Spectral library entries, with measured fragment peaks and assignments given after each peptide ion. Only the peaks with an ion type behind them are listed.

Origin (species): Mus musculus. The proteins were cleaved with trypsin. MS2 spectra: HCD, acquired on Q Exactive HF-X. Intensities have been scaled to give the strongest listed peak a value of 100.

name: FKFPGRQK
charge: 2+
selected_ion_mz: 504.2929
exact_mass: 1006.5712
70.0658   5 (Imm-P)
84.0449   3 (Imm-Q-NH3)
84.0814   14 (Imm-K-NH3)
120.0810   13 (Imm-F)
129.1023   100 (y1-H2O)
130.0864   2 (y1-NH3)
147.1125   3 (y1)
258.1587   2 (b2-H2O)
259.1432   4 (b2-NH3)
276.1707   31 (b2)
293.1764   5 (y5 2+)
311.1821   3 (int. PGR)
366.7114   8 (y6 2+)
405.2288   6 (b3-H2O)
423.2384   23 (b3)
430.7593   6 (y7 2+)
488.2956   3 (y4)
568.3239   4 (y5-NH3)
585.3464   65 (y5)
715.3856   2 (y6-NH3)
732.4143   34 (y6)
Posterior probability: 0.99

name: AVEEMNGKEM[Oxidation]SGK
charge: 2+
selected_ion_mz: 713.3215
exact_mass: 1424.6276
129.1025   29 (y1-H2O)
143.1179   100 (a2)
147.1123   12 (y1)
171.1129   73 (b2)
204.1342   10 (y2)
231.0974   13 (int. EE-CO)
259.0930   32 (int. EE)
291.1652   18 (y3)
300.1567   26 (b3)
429.1973   25 (b4)
438.2027   11 (y4)
499.2244   9 (y9 2+)
554.7418   11 (y10-H2O 2+)
563.7437   14 (y10 2+)
567.2375   16 (y5)
596.2663   19 (y11-CH4SO 2+)
619.2601   22 (y11-H2O 2+)
628.2664   48 (y11 2+)
677.8027   11 (y12 2+)
681.3222   40 (precursor-CH4SO 2+)
688.3599   13 (y7-CH4SO)
695.3365   11 (y6)
752.3628   24 (y7)
866.4009   42 (y8)
997.4385   32 (y9)
1062.4801   15 (y10-CH4SO)
1126.4865   25 (y10)
1255.5404   22 (y11)
Posterior probability: 0.99

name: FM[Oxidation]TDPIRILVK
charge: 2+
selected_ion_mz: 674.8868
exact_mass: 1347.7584
104.0535   6 (Imm-M)
120.0812   47 (Imm-F)
129.1025   100 (y1-H2O)
130.0867   25 (y1-NH3)
147.1130   37 (y1)
246.1814   13 (y2)
295.1118   17 (b2)
439.2168   7 (b7 2+)
495.7579   9 (b8 2+)
642.8889   26 (precursor-CH4SO 2+)
838.5865   30 (y7)
953.6089   6 (y8)
1054.6683   14 (y9)
1138.6578   5 (b10-CH4SO)
Posterior probability: 0.99

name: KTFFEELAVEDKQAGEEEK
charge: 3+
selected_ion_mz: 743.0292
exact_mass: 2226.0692
249.1230   65 (int. TF)
258.1445   57 (y2-H2O)
276.1555   53 (y2)
277.1178   54 (int. FE)
459.7282   37 (y8 2+)
591.2612   71 (y5)
662.2968   100 (y6)
737.3468   63 (precursor-NH3 3+)
773.3293   40 (y7-NH3)
790.3487   64 (y7)
852.4073   51 (y15 2+)
895.4566   56 (b7)
918.4623   51 (y8)
925.9407   54 (y16 2+)
966.4901   99 (b8)
999.4609   97 (y17 2+)
1033.4800   74 (y9)
1049.9930   77 (y18 2+)
1065.5542   51 (b9)
1162.5216   97 (y10)
1261.5824   52 (y11)
1332.6301   59 (y12)
Posterior probability: 0.99

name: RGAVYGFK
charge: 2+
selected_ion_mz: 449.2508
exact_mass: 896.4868
72.0816   16 (Imm-V)
84.0814   52 (Imm-K-NH3)
120.0810   71 (Imm-F)
129.1024   100 (y1-H2O)
130.0863   65 (y1-NH3)
136.0760   20 (Imm-Y)
147.1128   86 (y1)
294.1806   14 (y2)
351.2022   9 (y3)
356.2403   8 (a4)
384.2365   14 (b4)
547.2980   8 (b5)
604.3196   32 (b6)
751.3867   12 (b7)
Posterior probability: 0.99